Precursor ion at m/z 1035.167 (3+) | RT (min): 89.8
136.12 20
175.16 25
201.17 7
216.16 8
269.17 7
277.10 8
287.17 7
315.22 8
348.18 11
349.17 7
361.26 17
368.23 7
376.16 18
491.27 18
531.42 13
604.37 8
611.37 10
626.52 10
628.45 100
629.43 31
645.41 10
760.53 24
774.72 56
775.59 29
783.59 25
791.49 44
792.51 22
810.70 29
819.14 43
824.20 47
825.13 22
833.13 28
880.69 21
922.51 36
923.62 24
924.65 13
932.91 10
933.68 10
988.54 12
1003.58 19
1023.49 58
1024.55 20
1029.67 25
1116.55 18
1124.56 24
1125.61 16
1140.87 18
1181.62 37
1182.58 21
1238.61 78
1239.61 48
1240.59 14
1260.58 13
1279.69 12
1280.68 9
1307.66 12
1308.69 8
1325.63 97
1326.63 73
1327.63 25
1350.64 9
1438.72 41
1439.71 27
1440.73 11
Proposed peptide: no reliable match

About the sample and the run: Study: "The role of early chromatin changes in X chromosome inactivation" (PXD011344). Origin (species): Mus musculus. Sample details: strain: TX1072 female embryonic stem cell line or derived clone; material: embryonic stem cell nuclear extract; extract: anti-FLAG immunoprecipitation, on-bead digest. Proteolysis: trypsin. MS instrument: Orbitrap Fusion | fragmentation: HCD. Expect fragment mass errors of up to 0.5 m/z.